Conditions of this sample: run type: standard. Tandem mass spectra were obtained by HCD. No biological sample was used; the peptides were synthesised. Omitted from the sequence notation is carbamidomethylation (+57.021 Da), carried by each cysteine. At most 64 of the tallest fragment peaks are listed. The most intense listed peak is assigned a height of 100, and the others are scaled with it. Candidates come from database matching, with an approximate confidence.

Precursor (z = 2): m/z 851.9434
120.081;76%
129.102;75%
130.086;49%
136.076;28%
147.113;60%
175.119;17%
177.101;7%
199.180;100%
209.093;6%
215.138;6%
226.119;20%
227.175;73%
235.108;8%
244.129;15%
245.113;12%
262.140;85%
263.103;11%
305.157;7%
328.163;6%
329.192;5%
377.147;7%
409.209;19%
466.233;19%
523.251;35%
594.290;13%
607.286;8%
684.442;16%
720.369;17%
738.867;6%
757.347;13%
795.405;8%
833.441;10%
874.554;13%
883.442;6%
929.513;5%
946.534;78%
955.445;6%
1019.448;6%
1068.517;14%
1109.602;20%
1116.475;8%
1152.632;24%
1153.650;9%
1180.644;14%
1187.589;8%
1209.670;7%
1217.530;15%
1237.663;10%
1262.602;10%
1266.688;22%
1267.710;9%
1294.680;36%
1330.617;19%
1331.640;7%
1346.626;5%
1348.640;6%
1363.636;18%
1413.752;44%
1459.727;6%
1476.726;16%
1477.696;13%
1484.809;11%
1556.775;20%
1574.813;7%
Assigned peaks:
y1 +K	147.113
y2 +D	262.140
y3 +F	409.209
y4 +G	466.233
y5 +G	523.251
y6 +A	594.290
y7 +Y	757.347
y9 +FD	1019.448
y11 +SR	1262.602
y12 +T	1363.636
y13 +L	1476.726
y13++	738.867
y14++ +L	795.405
b2 +LL	227.175
b6	684.442
b8 +FD	946.534
b9 +Y	1109.602
b10 +A	1180.644
b11 +G	1237.663
b12 +G	1294.680
b14 +FD	1556.775
y1-H2O	129.102
y1-NH3	130.086
y2-H2O	244.129
y2-NH3	245.113
y12-NH3	1346.626
b8-NH3	929.513
a2	199.180
a11	1209.670
a12	1266.688
int LT	215.138
int YA	235.108
int FD	263.103
int GGFD	377.147
immonium F	120.081
immonium Y	136.076
Call: LLLTSRFDYAGGFDK
Match confidence: near certain
Formula: C79H119N19O23; Monoisotopic mass: 1701.8726 Da; Mass error: -0.2 ppm; Intensity explained: 75%; Bonds covered: 12 of 14